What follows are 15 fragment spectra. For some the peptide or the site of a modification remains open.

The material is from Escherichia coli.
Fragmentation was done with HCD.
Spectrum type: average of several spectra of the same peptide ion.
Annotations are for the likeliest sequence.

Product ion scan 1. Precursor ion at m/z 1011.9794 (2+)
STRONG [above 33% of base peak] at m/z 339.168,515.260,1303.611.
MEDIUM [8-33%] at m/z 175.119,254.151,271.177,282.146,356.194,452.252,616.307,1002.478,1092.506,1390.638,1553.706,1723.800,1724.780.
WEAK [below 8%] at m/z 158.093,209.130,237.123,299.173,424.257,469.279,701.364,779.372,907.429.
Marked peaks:
ion	m/z
b3-H2O	339.17
y4	515.26
y11	1303.61
b4-H2O	452.25
y12	1390.64
y13	1553.71
b2-H2O	282.15
y5	616.31
y15	1723.80
y1	175.12
y15 iso1	1724.78
y9	1092.51
y7	907.43
y6	779.37
y1-NH3	158.09
Assignment: [Carboxymethyl]-QIGIYSPNGQQYTPQDR [high]

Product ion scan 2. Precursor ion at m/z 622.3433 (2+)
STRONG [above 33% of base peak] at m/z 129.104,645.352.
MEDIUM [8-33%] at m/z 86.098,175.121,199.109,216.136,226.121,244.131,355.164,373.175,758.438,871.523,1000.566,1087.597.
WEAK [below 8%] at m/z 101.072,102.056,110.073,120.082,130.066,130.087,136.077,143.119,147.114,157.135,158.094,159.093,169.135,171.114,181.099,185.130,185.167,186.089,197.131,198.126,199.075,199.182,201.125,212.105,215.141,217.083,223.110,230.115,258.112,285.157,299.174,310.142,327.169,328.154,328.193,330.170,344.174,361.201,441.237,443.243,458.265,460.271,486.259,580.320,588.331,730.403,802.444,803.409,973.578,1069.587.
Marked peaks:
ion	m/z
a1	129.10
y5	645.35
y6	758.44
b3-H2O	355.16
imm L/I	86.10
y8	1000.57
y9	1087.60
y7	871.52
b3	373.18
b2-H2O	226.12
y1	175.12
b2	244.13
a2	216.14
imm E	102.06
int(IG)	171.11
b4	486.26
y2	361.20
int(IG-CO)	143.12
imm Q	101.07
imm W	159.09
y3	460.27
y4	588.33
int(SE)	217.08
b9	1069.59
int(IGQ)	299.17
y2-NH3	344.17
int(SEI)	330.17
a4	458.27
int(GQV)	285.16
y3-NH3	443.24
int(GQ)	186.09
int(SE-H2O)	199.08
y1-NH3	158.09
Assignment: [Carbamidomethyl]-VSEIIGQVWR [high]

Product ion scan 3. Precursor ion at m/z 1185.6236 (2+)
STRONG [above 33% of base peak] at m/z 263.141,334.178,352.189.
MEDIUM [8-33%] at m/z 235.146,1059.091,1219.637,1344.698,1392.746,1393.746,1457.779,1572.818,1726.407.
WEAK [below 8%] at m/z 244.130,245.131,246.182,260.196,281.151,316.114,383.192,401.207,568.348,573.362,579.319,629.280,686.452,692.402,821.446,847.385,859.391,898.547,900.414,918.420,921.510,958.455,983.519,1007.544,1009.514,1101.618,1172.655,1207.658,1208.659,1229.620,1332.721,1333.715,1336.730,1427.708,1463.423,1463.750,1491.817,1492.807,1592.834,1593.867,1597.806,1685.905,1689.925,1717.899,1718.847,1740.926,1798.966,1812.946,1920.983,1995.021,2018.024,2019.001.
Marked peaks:
ion	m/z
y13	1344.70
y14	1457.78
y15	1572.82
y16	1685.91
y11	1172.66
b14	1427.71
y6	686.45
y2	260.20
y10	1101.62
y5	573.36
b9-NH3	1009.51
y17	1798.97
Assignment: KADEQILDIGDASAQELAEILK [fairly high]

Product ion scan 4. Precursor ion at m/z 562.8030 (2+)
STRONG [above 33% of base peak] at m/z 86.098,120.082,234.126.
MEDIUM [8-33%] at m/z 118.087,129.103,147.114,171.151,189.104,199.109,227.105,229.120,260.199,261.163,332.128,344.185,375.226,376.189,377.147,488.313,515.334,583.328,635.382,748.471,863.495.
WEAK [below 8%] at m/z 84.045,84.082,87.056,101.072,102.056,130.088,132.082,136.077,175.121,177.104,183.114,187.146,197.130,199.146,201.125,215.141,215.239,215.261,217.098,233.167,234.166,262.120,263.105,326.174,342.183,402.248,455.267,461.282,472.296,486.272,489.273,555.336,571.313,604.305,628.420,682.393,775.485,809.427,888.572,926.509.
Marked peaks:
ion	m/z
a2	234.13
imm F	120.08
imm L/I	86.10
y7	863.50
int(FDI)	376.19
y2	260.20
y5	635.38
b3	377.15
int(DI)	229.12
y3	375.23
y1	147.11
y6	748.47
y1-H2O	129.10
int(IF)	261.16
y4	488.31
b2	262.12
int(IF-CO)	233.17
a1	87.06
int(DI-CO)	201.13
imm K-NH3	84.08
y1-NH3	130.09
int(DIFL)	489.27
int(FD)	263.11
int(IF-CO) iso1	234.17
Assignment: [Carbamidomethyl]-GFDIFLDLK [high]

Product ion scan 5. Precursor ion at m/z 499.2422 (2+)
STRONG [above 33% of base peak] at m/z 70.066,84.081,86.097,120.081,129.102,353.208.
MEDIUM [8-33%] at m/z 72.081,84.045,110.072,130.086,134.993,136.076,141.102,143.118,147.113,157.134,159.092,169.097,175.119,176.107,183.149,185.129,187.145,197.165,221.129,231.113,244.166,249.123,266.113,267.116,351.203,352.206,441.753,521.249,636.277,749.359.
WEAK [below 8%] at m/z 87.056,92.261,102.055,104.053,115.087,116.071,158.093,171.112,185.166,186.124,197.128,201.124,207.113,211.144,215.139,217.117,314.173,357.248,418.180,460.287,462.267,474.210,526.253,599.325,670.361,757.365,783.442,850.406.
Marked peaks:
ion	m/z
imm L/I	86.10
imm F	120.08
y6	636.28
y1	175.12
a2	221.13
y7	749.36
imm V	72.08
y5	521.25
b2	249.12
b2-H2O	231.11
y1-NH3	158.09
y8	850.41
Assignment: FTIDCSGVR [high]

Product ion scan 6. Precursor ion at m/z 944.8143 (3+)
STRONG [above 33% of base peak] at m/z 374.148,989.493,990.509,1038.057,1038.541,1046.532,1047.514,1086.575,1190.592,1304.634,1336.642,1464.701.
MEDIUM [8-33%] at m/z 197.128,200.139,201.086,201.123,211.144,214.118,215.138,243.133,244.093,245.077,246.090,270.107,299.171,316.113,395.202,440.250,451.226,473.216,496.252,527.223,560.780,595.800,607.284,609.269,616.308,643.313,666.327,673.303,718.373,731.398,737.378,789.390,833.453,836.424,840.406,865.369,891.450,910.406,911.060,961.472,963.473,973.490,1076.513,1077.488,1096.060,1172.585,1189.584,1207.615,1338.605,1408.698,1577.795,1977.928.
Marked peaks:
ion	m/z
y14	1464.70
y20++	989.49
y22-H2O++	1086.58
b3	374.15
b20-NH3++	990.51
y12	1336.64
y10	1076.51
y11	1189.58
b2	246.09
y9	973.49
y8	836.42
y15	1577.80
b15-NH3	1408.70
y6	666.33
int(QVA)	299.17
b4	473.22
y11-NH3	1172.59
y20	1977.93
y3	395.20
y15++	789.39
b6	643.31
b5-NH3	527.22
Assignment: MNQVAVVIGGGQTLGAFLCHGLAAEGYR [high]

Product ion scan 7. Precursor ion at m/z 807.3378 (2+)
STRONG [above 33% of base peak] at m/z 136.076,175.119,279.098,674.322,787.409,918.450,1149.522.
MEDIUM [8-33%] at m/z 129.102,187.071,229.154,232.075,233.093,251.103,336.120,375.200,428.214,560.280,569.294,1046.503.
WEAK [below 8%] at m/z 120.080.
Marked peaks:
ion	m/z
y6	674.32
y7	787.41
imm Y	136.08
y8	918.45
y1	175.12
y10	1149.52
b2	279.10
y9	1046.50
b3	336.12
y5	560.28
a2	251.10
int(CQ)	232.08
y3	375.20
int(GE)	187.07
Assignment: YDGECQMINANAER [high]

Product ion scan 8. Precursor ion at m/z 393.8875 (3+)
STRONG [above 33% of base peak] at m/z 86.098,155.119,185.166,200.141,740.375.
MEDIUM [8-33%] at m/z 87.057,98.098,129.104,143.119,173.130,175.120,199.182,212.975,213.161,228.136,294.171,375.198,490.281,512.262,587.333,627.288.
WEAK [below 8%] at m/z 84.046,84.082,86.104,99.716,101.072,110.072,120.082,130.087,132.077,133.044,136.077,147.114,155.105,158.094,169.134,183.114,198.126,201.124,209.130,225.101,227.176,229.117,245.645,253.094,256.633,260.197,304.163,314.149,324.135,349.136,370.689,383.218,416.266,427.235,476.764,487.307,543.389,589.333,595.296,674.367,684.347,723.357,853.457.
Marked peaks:
ion	m/z
imm L/I	86.10
a2	200.14
int(IV-CO)	185.17
y6	740.38
y4	512.26
y5	627.29
int(IV)	213.16
y1	175.12
y3	375.20
int(LL-CO)	199.18
a1	87.06
b2	228.14
y7++	427.24
imm H	110.07
y6++	370.69
y7	853.46
int(LD-CO)	201.12
y4++	256.63
int(LL)	227.18
imm E-H2O	84.05
y2	304.16
y5++	314.15
int(LD)	229.12
y8++	476.76
int(DHA)	324.14
y1-NH3	158.09
y6-NH3	723.36
int(DH)	253.09
int(DH-CO)	225.10
Assignment: [Carbamidomethyl]-GIVLLDHAER [high]

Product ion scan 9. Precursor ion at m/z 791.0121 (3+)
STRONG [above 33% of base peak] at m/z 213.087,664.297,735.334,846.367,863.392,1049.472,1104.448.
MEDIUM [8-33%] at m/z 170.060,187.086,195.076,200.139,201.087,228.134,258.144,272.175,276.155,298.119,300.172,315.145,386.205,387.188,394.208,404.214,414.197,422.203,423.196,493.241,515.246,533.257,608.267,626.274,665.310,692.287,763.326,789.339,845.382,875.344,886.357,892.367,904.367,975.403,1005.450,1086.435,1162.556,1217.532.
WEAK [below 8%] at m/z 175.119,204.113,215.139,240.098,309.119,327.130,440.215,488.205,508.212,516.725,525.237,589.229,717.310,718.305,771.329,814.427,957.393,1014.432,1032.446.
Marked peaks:
ion	m/z
y6	735.33
y8	1049.47
y7	863.39
y7-NH3	846.37
y5	664.30
y4	533.26
int(WQ)	315.15
y3	404.21
y3-NH3	387.19
int(NI)	228.13
y9	1162.56
int(AE)	201.09
y4-H2O	515.25
y7-H2O	845.38
y2	276.16
y3-H2O	386.21
y7-H2O++	423.20
int(LW)	300.17
int(NI-CO)	200.14
int(LW-CO)	272.18
y5 iso1	665.31
y2-H2O	258.14
int(NIAD)	414.20
y8++	525.24
y8-NH3++	516.73
y8-NH3	1032.45
y6-NH3	718.31
Assignment: [Carbamidomethyl]-EMNIADYDAELWQAMEQEK [low]; else EM[Carbamidomethyl]NIADYDAELWQAMEQEK [very low]; else EMNIADYDAE[Carbamidomethyl]LWQAMEQEK [very low]; else EMNIAD[Carbamidomethyl]YDAELWQAMEQEK [very low]
The doubt is over which residue is modified.

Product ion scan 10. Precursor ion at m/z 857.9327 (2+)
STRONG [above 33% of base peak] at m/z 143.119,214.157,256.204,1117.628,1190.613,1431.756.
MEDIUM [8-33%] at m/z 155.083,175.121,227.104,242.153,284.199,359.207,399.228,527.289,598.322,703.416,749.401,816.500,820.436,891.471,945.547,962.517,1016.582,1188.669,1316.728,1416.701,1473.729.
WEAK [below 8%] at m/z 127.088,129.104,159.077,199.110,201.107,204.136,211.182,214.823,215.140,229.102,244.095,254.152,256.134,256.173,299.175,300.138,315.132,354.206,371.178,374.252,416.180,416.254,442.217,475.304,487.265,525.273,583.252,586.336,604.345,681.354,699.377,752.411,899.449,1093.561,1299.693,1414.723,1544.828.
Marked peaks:
ion	m/z
a2	214.16
y11	1190.61
y14	1473.73
y9	962.52
y1	175.12
y3	359.21
y7	820.44
y8	891.47
b2	242.15
y6	749.40
y13	1416.70
y5	586.34
y4	487.27
int(PMA)	300.14
b3	299.18
y10	1093.56
int(PMAA)	371.18
b5	525.27
int(PMAAA)	442.22
Assignment: [Carbamidomethyl]-ALGPEPMAAAYVQPSR [high]

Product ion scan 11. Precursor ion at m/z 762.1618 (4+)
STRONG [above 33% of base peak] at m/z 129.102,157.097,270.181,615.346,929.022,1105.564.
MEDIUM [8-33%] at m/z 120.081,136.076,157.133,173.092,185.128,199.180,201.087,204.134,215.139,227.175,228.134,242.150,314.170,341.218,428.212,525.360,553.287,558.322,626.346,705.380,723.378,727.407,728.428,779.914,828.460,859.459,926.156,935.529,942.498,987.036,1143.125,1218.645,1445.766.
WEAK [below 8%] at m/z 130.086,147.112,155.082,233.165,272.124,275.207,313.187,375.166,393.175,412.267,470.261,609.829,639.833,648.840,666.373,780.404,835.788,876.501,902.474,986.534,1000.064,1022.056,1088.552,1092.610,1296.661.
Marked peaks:
ion	m/z
a1	129.10
b1	157.10
b2	270.18
y9	1105.56
y8	942.50
b3	341.22
int(LL-CO)	199.18
imm Y	136.08
y10	1218.65
int(AE)	201.09
int(LA)	185.13
int(LL)	227.18
y6	727.41
y7	828.46
y25+++	926.16
y20++	1143.13
y16++	935.53
int(TA)	173.09
int(LT)	215.14
int(IN)	228.13
y23+++	859.46
y9++	553.29
int(LAE)	314.17
y12	1445.77
int(LA-CO)	157.13
int(AEA)	272.12
b4	470.26
y19++	1092.61
y1	147.11
y3	412.27
y11++	666.37
y2	275.21
y22+++	835.79
y10++	609.83
y9-NH3	1088.55
y24+++	902.47
y1-NH3	130.09
int(AGYT)	393.18
int(TA-H2O)	155.08
Assignment: [Carbamyl]-LLAEAGYTADKPLTINLLYNTSDLHKK [high]

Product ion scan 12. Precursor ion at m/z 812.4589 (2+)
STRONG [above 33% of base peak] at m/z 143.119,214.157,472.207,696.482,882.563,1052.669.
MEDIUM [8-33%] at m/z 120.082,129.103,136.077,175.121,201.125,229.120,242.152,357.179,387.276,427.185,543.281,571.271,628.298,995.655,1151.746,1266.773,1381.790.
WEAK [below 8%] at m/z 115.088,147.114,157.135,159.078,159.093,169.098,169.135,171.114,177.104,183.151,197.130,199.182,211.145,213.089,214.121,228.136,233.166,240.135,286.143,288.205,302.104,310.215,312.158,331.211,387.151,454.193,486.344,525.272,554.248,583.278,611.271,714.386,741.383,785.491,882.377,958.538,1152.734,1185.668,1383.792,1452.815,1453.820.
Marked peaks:
ion	m/z
y9	1052.67
y7	882.56
y6	696.48
y12	1381.79
y1	175.12
y11	1266.77
y8	995.66
y3	387.28
y10	1151.75
imm W	159.09
y13 iso1	1453.82
y13	1452.82
y10 iso1	1152.73
b6-H2O	611.27
y2	288.21
int(PLV)	310.22
int(ADD)	302.10
b5-H2O	554.25
y4	486.34
int(DDVG)	387.15
Assignment: [Carboxymethyl]-LADDVGIWPLVVIR [high]

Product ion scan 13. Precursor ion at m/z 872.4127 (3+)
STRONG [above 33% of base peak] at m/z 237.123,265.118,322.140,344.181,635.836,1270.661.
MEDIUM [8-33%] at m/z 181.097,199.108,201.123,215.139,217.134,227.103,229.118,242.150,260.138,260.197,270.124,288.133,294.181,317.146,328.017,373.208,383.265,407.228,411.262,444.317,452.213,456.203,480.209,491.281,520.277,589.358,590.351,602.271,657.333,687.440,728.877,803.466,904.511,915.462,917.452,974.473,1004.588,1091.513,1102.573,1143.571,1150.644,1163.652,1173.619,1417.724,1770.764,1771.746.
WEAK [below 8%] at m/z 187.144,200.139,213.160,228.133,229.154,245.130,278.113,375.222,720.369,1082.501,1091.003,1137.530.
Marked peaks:
ion	m/z
b3	322.14
a2	237.12
b2	265.12
y3	373.21
y4	520.28
y8	974.47
y19++ iso1	1091.51
y15 iso1	1771.75
y15	1770.76
int(PTIV)	411.26
y5	657.33
y7	917.45
y19++	1091.00
y9	1137.53
y19-NH3++	1082.50
Assignment: TYGLPTIVTNCSNNYGPYHFPEK [fairly high]

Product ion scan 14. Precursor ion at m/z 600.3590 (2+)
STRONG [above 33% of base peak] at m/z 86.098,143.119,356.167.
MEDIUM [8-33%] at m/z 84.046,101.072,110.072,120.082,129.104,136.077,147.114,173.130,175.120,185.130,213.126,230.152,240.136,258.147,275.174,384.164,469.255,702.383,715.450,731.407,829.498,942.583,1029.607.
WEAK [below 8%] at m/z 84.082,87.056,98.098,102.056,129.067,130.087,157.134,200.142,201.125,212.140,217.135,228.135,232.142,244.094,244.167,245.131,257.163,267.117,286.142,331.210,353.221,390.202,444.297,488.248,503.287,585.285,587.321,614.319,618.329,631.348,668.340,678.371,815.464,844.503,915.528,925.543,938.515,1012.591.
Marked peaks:
ion	m/z
a1	143.12
imm L/I	86.10
b2-H2O	240.14
b2	258.15
y9	942.58
y8	829.50
y10	1029.61
y1	175.12
a2	230.15
int(SL-CO)	173.13
y7	715.45
imm N	87.06
y3	331.21
y2	232.14
int(SL)	201.13
int(LN-CO)	200.14
y9-NH3	925.54
y10-NH3	1012.59
y4	444.30
b3-H2O	353.22
int(LN)	228.14
Assignment: [Carbamidomethyl]-LSLNGTIIVGR [high]

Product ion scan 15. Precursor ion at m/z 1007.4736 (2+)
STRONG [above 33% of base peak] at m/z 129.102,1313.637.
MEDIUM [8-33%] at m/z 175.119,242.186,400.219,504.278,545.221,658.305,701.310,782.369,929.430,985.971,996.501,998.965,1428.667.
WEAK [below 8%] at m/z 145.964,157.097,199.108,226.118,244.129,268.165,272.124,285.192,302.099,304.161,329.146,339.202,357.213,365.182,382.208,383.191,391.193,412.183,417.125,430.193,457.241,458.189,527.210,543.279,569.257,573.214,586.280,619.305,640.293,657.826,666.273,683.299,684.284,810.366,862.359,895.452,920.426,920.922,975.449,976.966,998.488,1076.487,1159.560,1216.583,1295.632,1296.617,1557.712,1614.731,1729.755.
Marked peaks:
ion	m/z
y11	1313.64
a1	129.10
y4	504.28
y16++	929.43
b6	701.31
y8	996.50
y1	175.12
y12	1428.67
y6	782.37
b3	400.22
precursor-NH3++	998.97
b6-NH3	684.28
y5	619.31
y15	1729.76
y14	1614.73
y7	895.45
y10	1216.58
y3	391.19
int(KDGE)	430.19
b2-NH3	268.17
y9	1159.56
b5	586.28
int(KD)	244.13
int(DGED)	417.13
y11-H2O	1295.63
y11-NH3	1296.62
b2	285.19
b3-NH3	383.19
b3-H2O	382.21
int(DGE)	302.10
y16-NH3++	920.92
b6-H2O	683.30
b5-NH3	569.26
b4	457.24
y2	304.16
b1	157.10
b16++	920.43
y13	1557.71
Assignment: [Carbamyl]-LKDGEDPGYTLYDLSER [high]